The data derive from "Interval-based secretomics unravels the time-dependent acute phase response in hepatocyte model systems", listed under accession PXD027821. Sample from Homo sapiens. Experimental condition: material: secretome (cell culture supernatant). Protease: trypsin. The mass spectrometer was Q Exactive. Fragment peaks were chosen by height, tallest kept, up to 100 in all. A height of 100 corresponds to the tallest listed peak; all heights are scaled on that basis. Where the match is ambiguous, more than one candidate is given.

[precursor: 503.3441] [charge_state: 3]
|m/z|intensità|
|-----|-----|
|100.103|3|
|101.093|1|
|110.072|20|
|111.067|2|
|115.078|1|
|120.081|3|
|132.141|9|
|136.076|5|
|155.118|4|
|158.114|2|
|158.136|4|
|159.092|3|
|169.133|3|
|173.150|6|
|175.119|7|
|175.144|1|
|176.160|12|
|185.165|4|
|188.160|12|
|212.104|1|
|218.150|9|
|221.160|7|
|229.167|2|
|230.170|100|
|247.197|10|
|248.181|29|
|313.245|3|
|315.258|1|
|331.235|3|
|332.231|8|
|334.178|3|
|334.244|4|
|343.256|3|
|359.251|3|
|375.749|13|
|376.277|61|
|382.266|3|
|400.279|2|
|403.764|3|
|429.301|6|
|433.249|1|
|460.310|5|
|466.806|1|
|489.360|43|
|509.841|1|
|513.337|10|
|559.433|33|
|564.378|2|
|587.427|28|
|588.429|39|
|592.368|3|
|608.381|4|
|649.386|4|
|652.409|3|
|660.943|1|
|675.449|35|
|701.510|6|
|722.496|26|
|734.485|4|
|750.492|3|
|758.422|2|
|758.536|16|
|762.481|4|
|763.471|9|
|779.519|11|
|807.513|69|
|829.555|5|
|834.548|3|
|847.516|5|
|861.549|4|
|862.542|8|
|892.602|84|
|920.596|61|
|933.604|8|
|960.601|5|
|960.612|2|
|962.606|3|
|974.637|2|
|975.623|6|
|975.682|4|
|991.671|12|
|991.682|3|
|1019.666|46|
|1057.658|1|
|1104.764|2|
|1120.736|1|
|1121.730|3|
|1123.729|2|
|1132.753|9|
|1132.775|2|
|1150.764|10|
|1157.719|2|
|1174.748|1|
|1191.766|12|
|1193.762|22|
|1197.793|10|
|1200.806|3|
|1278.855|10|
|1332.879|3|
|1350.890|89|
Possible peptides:
1. (tmt)-K(tmt)YGIVLK(tmt) [confident]
PTMs: a TMT 6/10/11-plex tag on the N-terminus, a TMT 6/10/11-plex tag on K1 and a TMT 6/10/11-plex tag on K7
Explained intensity: 57%
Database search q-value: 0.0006
Organism: Homo sapiens
Measured neutral mass: 1507.010 Da
Residues whose order the peaks leave open: none
Identified fragments:
mz,ion
376.28,y1
489.36,y2
588.43,y3
701.51,y4
758.54,y5
587.43,b1
750.49,b2
375.75,b2^2
807.51,b3
920.60,b4
1019.67,b5
1132.75,b6
359.25,y1-NH3
559.43,a1
722.50,a2
779.52,a3
892.60,a4
991.67,a5
334.18,internal YGI
136.08,Imm-Y
230.17,cleaved tag